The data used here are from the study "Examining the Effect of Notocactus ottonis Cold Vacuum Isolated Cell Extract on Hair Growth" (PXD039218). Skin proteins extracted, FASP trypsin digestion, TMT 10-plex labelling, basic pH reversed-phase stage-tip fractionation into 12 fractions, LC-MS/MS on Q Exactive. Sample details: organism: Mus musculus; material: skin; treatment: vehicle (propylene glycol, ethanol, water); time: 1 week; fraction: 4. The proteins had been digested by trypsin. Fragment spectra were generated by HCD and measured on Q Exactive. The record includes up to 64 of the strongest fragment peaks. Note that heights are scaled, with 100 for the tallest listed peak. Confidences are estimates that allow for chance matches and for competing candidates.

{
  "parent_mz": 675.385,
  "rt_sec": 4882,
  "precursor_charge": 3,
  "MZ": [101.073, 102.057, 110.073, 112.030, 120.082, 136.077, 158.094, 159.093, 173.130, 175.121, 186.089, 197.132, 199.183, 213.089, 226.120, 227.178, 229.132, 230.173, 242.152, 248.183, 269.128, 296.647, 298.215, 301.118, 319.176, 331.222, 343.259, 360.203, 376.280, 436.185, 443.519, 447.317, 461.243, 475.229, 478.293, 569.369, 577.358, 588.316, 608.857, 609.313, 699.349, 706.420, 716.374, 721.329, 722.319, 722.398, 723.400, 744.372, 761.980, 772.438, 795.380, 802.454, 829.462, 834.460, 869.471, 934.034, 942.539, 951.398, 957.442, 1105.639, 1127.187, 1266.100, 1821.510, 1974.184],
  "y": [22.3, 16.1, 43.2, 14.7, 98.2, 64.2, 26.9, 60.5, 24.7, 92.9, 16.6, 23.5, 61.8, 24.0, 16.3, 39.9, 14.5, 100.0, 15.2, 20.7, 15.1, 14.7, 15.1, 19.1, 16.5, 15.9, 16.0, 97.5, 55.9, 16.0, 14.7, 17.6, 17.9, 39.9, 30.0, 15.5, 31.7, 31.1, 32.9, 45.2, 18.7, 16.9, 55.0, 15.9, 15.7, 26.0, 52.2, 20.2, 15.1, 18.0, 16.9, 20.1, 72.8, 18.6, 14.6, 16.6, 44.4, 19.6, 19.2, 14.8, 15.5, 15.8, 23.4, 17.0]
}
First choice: ILAATVDNANVLLQIDNAR, probability 99%
Molecular formula: C87H150N26O29 | Calculated mass: 2023.1062 Da | Bonds covered: 11 of 18 | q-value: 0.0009 | Neutral mass: 2023.133 Da | Order not fixed by the main ion series: A4-V6, D7-A9, N10-V11, N17-A18
Fragment matches:
y1	175.121
y3	360.203
y4	475.229
y5	588.316
y6	716.374
y7	829.462
y8	942.539
b2	227.178
b3	298.215
b6	569.369
b9	869.471
y1-NH3	158.094
y2-NH3	229.132
y6-NH3	699.349
a2	199.183
int(DNA)	301.118
Imm-Q	101.073